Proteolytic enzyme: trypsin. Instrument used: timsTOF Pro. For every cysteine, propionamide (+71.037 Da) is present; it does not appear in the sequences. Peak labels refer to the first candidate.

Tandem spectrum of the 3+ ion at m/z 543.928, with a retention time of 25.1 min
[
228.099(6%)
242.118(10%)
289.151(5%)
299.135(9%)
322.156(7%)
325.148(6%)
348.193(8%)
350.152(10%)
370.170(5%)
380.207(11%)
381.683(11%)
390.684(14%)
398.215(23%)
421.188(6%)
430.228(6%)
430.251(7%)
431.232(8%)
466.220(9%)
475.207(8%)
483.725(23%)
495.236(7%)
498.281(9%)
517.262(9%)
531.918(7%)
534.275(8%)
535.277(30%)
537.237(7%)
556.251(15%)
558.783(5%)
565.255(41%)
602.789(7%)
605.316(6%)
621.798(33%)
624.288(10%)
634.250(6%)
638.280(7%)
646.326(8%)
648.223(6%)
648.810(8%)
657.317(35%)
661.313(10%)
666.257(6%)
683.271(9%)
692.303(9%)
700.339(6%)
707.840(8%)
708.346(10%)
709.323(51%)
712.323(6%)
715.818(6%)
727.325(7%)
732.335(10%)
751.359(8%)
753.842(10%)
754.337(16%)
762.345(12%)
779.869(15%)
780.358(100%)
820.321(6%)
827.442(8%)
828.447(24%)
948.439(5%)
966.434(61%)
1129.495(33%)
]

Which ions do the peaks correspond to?
398.215 y4 | 535.277 y5 | 709.323 y6 | 780.358 y7 | 390.684 y7²⁺ | 966.434 y8 | 483.725 y8²⁺ | 1129.495 y9 | 565.255 y9²⁺ | 621.798 y10²⁺ | 657.317 y11²⁺ | 707.840 y12²⁺ | 751.359 y13²⁺ | 779.869 y14²⁺ | 380.207 y4-H2O | 692.303 y6-NH3 | 475.207 y8-NH3²⁺ | 648.810 y11-NH3²⁺ | 299.135 b4-H2O | 370.170 b5-H2O | 646.326 b7-H2O | 322.156 internal-YW-CO | 348.193 internal-ALY | 350.152 internal-YW | 421.188 internal-YWA | 534.275 internal-ALYW | 708.346 y12²⁺ isotope

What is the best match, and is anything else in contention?
AGSTALYWACHGGHK
Chance of being right: 0.99

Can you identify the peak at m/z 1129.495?
Identity of m/z 1129.495: y9 - the last 9 residues (YWACHGGHK), charge 1+.